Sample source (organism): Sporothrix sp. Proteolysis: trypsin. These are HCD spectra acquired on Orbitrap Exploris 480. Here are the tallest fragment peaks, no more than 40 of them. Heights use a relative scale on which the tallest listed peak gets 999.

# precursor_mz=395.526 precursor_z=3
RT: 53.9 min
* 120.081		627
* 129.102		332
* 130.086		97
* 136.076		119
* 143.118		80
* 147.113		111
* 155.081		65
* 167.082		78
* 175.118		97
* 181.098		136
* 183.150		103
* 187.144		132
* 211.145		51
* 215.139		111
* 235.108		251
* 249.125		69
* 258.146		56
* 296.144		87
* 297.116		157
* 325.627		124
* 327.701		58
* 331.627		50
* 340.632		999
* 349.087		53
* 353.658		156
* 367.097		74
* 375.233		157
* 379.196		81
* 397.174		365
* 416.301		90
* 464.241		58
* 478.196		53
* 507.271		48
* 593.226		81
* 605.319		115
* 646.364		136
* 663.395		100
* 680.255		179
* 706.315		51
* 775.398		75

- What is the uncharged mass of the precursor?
  Using (m/z − 1.00728) × 3, the mass is 1183.556 Da.

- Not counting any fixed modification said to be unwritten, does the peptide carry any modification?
  The answer is no.

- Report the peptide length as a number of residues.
  Residue count: 9.

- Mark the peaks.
  147.113 -> y1, 416.301 -> y3, 646.364 -> y5, 775.398 -> y6, 129.102 -> y1-H2O, 130.086 -> y1-NH3, 379.196 -> y6-H2O^2+, 235.108 -> a2, 120.081 -> imm F

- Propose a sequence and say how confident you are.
  DFFEDDIRK, 0.98

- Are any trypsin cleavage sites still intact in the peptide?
  Uncut after R8; total 1.

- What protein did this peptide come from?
  NADH:ubiquinone reductase (non-electrogenic) (NDE1_2, A0ABP0BM05, Sporothrix eucalyptigena), residues 320 to 328; the same sequence is also encoded elsewhere (other genes: 1).

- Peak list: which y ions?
  y1, y3, y5 and y6.

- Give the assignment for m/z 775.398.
  What appears at m/z 775.398 is y6, namely the last 6 residues (EDDIRK), charge 1+.